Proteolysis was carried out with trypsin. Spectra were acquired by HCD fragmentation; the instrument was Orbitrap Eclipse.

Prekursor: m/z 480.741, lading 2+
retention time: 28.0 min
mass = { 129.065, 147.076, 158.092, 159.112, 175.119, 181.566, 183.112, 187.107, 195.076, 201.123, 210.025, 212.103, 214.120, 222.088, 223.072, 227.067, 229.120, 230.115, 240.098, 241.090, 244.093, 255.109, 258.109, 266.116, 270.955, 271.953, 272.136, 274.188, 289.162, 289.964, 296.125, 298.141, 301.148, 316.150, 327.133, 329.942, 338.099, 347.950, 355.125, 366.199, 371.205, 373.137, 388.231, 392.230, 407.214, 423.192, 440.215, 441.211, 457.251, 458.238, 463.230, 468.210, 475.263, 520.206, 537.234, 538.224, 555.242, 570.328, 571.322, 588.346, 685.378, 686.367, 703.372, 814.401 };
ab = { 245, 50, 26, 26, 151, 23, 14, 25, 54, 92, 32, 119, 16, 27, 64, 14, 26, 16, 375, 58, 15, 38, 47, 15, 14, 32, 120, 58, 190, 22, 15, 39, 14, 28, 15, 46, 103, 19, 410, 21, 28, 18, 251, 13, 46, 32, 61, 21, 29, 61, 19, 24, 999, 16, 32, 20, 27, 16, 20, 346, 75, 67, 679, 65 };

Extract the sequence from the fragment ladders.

The precursor sits at m/z 480.741 with charge 2+, so the neutral mass is 959.467 Da.

Series: y; read from: C-terminus; start: water plus a proton (19.018):
y1 175.119: +156.101 = R
y2 289.162: +114.043 = N
y3 388.231: +99.069 = V
y4 475.263: +87.032 = S
y5 588.346: +113.083 = L/I
y6 703.372: +115.026 = D
From the last y ion to the intact peptide (MH+): 257.10 = a gap, perhaps A + W, or C(+57.02) + P, or E + Q

b series, reading in from the N-terminus, initial value a proton (1.007):
b2 258.109: +257.102 = a gap, perhaps A + W, or C(+57.02) + P, or E + Q
b3 373.137: +115.028 = D

Result: [257.102 Da]DLSVNR, incomplete where a mass is shown. L is written for L/I.

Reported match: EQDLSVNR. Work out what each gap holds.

EQ accounts for the 257.102 gap (calc. 257.101).
The peptide's calculated mass is 959.467 Da.

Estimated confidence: 99%
Peaks accounted for: y4 at 475.263, y6 at 703.372, b3-H2O at 355.125, b2-H2O at 240.098, y5 at 588.346, y3 at 388.231, y2 at 289.162, y1 at 175.119, y2-NH3 at 272.136, int(LS) at 201.123, y7-NH3 at 814.401, y4-NH3 at 458.238, b2 at 258.109, y7-H2O++ at 407.214, int(DLS-H2O) at 298.141, y4-H2O at 457.251, y3-NH3 at 371.205, int(DLS) at 316.150, b5-H2O at 555.242, int(SV-CO) at 159.112, int(DL) at 229.120, y1-NH3 at 158.092, int(SV) at 187.107, b4-H2O at 468.210, y5-NH3 at 571.322, b3 at 373.137, a2 at 230.115, int(VN) at 214.120, int(QD) at 244.093, int(LS-H2O) at 183.112